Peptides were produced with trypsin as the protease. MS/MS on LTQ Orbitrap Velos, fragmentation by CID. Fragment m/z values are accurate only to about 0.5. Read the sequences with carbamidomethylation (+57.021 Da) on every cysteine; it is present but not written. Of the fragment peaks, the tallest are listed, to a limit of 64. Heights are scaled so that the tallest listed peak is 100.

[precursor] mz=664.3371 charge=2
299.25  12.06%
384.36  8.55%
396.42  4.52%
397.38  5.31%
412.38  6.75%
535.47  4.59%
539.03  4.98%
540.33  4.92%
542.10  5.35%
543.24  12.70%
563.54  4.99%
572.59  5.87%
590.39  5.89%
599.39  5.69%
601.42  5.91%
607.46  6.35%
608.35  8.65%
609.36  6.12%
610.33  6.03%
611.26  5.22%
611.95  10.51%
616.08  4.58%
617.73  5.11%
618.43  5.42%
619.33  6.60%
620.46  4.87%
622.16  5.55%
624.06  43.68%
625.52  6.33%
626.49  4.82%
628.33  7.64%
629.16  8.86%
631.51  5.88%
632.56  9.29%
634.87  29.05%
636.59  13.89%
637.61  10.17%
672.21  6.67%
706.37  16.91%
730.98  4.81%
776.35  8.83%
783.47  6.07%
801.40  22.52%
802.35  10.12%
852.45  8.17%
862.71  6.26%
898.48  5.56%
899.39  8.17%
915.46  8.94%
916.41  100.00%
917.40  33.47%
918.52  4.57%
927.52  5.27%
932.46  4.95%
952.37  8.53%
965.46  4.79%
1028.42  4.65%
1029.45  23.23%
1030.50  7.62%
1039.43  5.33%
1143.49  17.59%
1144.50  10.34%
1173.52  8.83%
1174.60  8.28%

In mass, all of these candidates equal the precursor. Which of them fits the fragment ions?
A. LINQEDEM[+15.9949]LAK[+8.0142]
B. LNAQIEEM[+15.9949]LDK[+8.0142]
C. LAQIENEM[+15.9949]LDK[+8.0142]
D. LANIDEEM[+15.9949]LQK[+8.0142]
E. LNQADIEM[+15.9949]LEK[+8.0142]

Answer: D
Matching b and y ions: 2 for A, 5 for B, 4 for C, 13 for D and 4 for E.

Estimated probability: 0.99
Peak identities:
mz,ion
299.25,b3
543.24,y4
628.33,a6
801.40,y6
802.35,y6 isotope
898.48,y7-H2O
899.39,y7-NH3
916.41,y7
917.40,y7 isotope
932.46,b8
1028.42,b9-NH3
1029.45,y8
1030.50,y8 isotope
1143.49,y9
1144.50,y9 isotope
1173.52,b10
1174.60,b10 isotope